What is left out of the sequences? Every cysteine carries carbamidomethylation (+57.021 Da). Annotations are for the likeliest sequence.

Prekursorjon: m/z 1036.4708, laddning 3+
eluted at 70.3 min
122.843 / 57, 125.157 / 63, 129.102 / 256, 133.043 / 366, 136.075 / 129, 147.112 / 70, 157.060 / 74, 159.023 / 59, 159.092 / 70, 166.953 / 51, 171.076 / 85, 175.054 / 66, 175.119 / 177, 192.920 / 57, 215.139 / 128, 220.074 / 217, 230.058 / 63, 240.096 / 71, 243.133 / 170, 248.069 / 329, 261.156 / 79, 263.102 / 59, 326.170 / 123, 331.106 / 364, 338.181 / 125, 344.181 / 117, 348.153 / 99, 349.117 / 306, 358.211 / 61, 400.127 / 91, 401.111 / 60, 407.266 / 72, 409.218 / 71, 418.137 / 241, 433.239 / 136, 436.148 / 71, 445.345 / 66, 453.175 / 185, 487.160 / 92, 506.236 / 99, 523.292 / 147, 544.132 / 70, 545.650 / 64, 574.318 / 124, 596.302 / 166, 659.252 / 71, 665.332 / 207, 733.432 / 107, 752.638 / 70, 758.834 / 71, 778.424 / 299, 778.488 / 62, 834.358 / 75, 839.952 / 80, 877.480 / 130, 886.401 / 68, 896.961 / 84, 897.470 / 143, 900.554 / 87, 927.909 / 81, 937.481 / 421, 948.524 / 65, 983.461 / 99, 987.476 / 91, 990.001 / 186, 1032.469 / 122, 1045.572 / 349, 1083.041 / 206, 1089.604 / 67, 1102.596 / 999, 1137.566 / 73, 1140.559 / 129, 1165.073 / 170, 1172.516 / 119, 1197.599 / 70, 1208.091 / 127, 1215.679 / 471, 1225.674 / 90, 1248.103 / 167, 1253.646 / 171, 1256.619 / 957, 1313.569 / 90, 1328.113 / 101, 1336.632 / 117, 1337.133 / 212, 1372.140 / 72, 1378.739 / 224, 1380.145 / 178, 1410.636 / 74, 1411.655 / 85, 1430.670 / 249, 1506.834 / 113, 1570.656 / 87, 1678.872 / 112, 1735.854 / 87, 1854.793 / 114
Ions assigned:
133.043  a1+
136.075  immonium Y
159.092  immonium W
175.119  y1+
220.074  a2+
230.058  b2-H2O+
248.069  b2+
331.106  b3-H2O+
338.181  y2+
348.153  PSY internal
349.117  b3+
409.218  y3+
418.137  b4-H2O+
436.148  b4+
523.292  y9++
665.332  y5+
778.424  y6+
834.358  PSYWWN internal
839.952  y15++
877.480  y7+
896.961  y16++
897.470  y16++ iso1
948.524  y8+
990.001  y17++
1045.572  y9+
1083.041  y18++
1102.596  y10+
1208.091  y20++
1215.679  y11+
1248.103  y21-NH3++
1256.619  y21++
1328.113  y22-NH3++
1336.632  y22++
1337.133  y22++ iso1
1378.739  y12+
1380.145  y23++
1430.670  y24++
1506.834  y13+
1678.872  y15+
Top candidate: CSTSCPSYWWNGDKYLGPAVLQQAYR, 0.99
Modifications: only the fixed ones; Chemical formula: C139H199N37O41S2; Monoisotopic mass: 3106.4066 Da; Bonds covered: 21 of 25; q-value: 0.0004; Protein: Succinate dehydrogenase [ubiquinone] iron-sulfur subunit, mitochondrial (LOC116303256, A0A6P8IP57); Precursor neutral mass: 3106.391 Da; Specificity: one end was not made by the enzyme; Order not fixed by the main ion series: C1-S2, S7-Y8, G12-D13

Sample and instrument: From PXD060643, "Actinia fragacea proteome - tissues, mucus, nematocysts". Species of origin: Actinia fragacea. The sample: material: nematocysts; extract: SDT buffer protein extract, trypsin digest. Protein digestion was performed with trypsin. Acquisition instrument: Q Exactive HF.